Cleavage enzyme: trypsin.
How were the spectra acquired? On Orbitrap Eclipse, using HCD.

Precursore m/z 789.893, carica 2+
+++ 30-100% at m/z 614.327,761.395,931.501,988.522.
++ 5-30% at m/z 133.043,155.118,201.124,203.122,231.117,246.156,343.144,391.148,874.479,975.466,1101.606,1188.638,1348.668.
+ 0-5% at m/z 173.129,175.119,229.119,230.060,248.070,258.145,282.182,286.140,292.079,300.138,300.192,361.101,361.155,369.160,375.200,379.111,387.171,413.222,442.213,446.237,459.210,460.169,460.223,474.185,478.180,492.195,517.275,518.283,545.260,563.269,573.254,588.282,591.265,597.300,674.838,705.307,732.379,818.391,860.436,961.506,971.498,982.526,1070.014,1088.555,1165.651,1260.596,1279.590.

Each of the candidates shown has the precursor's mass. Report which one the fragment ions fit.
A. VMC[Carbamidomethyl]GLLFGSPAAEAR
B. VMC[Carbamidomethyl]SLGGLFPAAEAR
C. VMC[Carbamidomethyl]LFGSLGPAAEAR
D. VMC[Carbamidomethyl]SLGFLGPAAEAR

B - VMC[Carbamidomethyl]SLGGLFPAAEAR. Matched ions (b and y): 11 for A, 20 for B, 11 for C and 16 for D.

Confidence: confident, 99%
Ion assignments: 133.04: immonium C(cam) | 173.13: int(SL-CO) | 175.12: y1 | 201.12: int(SL) | 203.12: a2 | 230.06: int(C[Carbamidomethyl]S-H2O) | 231.12: b2 | 246.16: y2 | 248.07: int(C[Carbamidomethyl]S) | 258.15: int(SLG) | 292.08: int(MC[Carbamidomethyl]) | 343.14: int(C[Carbamidomethyl]SL-H2O) | 361.10: int(MC[Carbamidomethyl]S-H2O) | 361.16: int(C[Carbamidomethyl]SL) | 375.20: y3 | 379.11: int(MC[Carbamidomethyl]S) | 391.15: b3 | 446.24: y4 | 460.17: b4-H2O | 478.18: b4 | 492.20: int(MC[Carbamidomethyl]SL) | 517.28: y5 | 563.27: a5 | 573.25: b5-H2O | 591.27: b5 | 597.30: y6-NH3 | 614.33: y6 | 674.84: y13++ | 705.31: b7 | 761.40: y7 | 818.39: b8 | 874.48: y8 | 931.50: y9 | 971.50: y10-NH3 | 988.52: y10 | 1101.61: y11 | 1188.64: y12 | 1348.67: y13